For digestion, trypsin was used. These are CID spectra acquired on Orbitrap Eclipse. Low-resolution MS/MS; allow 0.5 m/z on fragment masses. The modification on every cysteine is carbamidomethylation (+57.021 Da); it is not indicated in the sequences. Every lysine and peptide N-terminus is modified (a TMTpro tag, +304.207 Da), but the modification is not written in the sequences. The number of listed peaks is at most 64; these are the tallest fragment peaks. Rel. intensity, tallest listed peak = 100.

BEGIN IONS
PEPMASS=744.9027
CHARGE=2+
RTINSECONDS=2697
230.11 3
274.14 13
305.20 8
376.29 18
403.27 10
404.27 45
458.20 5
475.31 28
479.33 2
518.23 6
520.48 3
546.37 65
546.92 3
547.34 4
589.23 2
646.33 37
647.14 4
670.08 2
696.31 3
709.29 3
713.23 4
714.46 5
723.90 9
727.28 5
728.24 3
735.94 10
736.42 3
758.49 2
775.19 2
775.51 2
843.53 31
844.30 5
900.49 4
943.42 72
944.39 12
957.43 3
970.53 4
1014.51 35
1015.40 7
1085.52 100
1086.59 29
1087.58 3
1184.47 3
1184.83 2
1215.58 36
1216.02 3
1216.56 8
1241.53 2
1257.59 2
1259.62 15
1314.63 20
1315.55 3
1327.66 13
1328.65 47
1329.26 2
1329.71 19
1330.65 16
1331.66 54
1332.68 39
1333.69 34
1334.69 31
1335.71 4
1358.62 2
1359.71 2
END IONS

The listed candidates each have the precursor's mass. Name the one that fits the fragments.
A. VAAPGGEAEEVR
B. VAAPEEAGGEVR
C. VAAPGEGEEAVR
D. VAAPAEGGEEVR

The peptide is VAAPAEGGEEVR (D).

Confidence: 99%
Fragment ions: 274.14 y2, 403.27 y3, 589.23 y5, 646.33 y6, 943.42 y9, 1014.51 y10, 1085.52 y11, 404.27 b1, 475.31 b2, 546.37 b3, 714.46 b5, 843.53 b6, 900.49 b7, 957.43 b8, 1086.59 b9, 1215.58 b10, 1314.63 b11, 696.31 b5-18, 376.29 a1, 518.23 a3, 735.94 prec-18^2, 647.14 y6 M+1, 944.39 y9 M+1, 1015.40 y10 M+1, 1087.58 b9 M+1, 1315.55 b11 M+1